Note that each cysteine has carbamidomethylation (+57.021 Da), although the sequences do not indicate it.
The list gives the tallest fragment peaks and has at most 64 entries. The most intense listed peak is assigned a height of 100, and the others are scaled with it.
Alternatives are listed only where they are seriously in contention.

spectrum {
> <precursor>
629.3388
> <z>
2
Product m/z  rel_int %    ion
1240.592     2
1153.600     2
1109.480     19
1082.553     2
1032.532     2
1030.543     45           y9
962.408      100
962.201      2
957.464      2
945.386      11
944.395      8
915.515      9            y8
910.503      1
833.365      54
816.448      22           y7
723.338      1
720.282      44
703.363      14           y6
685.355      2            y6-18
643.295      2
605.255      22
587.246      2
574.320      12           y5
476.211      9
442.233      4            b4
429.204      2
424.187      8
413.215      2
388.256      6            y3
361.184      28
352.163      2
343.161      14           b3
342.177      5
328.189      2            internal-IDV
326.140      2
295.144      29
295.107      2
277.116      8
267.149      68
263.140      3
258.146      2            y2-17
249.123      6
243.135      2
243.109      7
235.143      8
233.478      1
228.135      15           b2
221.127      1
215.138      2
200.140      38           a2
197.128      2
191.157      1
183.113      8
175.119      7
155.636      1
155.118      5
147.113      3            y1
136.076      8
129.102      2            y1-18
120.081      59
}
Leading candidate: NIDVIEGELQK
Match confidence: high, 99%
Molecular formula: C54H92N14O20
Error: +1.4 ppm
Protein match: Uncharacterized protein LOC113502899 isoform X1 (LOC113502899, A0A7E5WI57)
Position in protein: 578-588
Precursor neutral mass: 1256.663 Da

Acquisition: Organisms in this study: Spodoptera frugiperda and Trichoplusia ni. Experimental condition: strain: High Five; material: cells; extract: tryptic peptides, high pH reversed-phase prefractionated; method: MaxQuant Andromeda peak list, HCD FTMS. Digestion enzyme: trypsin. Processing: isotope clusters collapsed and converted to charge 1; other peaks left as measured.